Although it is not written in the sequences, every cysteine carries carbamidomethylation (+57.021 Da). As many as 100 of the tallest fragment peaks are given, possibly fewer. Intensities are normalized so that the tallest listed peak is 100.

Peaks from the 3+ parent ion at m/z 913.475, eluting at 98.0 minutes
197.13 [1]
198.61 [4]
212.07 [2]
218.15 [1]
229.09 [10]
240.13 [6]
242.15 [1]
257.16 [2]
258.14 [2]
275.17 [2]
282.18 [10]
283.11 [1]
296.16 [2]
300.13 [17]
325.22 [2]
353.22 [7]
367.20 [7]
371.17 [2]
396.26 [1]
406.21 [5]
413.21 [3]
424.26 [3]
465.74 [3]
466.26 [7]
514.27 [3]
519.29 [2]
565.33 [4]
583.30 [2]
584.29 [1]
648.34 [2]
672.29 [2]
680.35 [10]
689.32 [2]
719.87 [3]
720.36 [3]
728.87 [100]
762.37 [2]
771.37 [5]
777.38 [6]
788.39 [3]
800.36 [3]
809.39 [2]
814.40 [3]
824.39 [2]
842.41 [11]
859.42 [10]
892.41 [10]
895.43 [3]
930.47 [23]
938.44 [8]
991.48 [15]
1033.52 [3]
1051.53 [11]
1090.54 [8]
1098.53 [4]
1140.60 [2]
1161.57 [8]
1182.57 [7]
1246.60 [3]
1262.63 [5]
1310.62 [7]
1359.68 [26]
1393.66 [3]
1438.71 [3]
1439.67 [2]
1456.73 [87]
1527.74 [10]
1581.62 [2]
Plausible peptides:
#1 NNALEFVAAPALAPPTAVVDEELMQK [very high, 99%]
Modifications: none
Elemental formula: C122H196N30O39S
Backbone bonds with an ion: 19 of 25
Measured neutral mass: 2737.403 Da
Peak assignments: {"212.07": "b2-NH3+", "229.09": "b2+", "240.13": "int(AAP)", "242.15": "int(VAA)", "257.16": "y2-H2O+", "258.14": "y2-NH3+", "275.17": "y2+", "282.18": "int(PAL)", "283.11": "b3-NH3+", "296.16": "int(PPT)", "300.13": "b3+", "353.22": "int(APAL)", "367.20": "int(APPT)", "406.21": "y3+", "413.21": "b4+", "466.26": "int(PPTAV)", "519.29": "y4+", "565.33": "int(PPTAVV)", "583.30": "int(PTAVVD)", "648.34": "y5+", "672.29": "b6-NH3+", "680.35": "y12++", "689.32": "b6+", "719.87": "y13-H2O++", "720.36": "y13-NH3++", "728.87": "y13++", "771.37": "b7-NH3+", "777.38": "y6+", "788.39": "b7+", "842.41": "b8-NH3+", "859.42": "b8+", "892.41": "y7+", "930.47": "b9+", "991.48": "y8+", "1090.54": "y9+", "1161.57": "y10+", "1262.63": "y11+", "1359.68": "y12+", "1438.71": "y13-H2O+", "1456.73": "y13+"}

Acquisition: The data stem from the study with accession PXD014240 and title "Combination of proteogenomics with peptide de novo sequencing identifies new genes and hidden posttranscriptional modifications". Sample from Sordaria macrospora. Digestion protease: trypsin.